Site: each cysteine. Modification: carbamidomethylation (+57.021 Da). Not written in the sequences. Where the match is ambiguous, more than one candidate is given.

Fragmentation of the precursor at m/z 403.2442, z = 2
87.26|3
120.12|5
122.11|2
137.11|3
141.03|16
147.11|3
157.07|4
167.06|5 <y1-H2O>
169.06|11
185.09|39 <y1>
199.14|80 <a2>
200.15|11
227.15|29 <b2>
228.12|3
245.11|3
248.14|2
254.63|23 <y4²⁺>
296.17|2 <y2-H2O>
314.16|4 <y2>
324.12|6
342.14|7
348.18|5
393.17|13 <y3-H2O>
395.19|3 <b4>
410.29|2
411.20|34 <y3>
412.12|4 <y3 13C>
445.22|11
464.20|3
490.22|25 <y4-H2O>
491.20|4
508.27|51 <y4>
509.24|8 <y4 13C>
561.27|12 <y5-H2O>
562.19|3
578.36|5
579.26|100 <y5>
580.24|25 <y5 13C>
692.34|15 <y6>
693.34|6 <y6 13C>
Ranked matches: {"IIAPPER(+10)": "99%"}
Formula: C30[13C]6H62N6[15N]4O10
Theoretical neutral mass: 804.4733 Da
Matched intensity: 81%
Cleavages seen: 6 of 6
Order taken from the database: none

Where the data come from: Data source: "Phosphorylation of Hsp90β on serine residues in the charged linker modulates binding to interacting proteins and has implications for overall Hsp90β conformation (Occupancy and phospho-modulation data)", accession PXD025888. The sample is from Homo sapiens. Which instrument? Orbitrap Fusion. Low-resolution MS/MS; allow 0.5 m/z on fragment masses.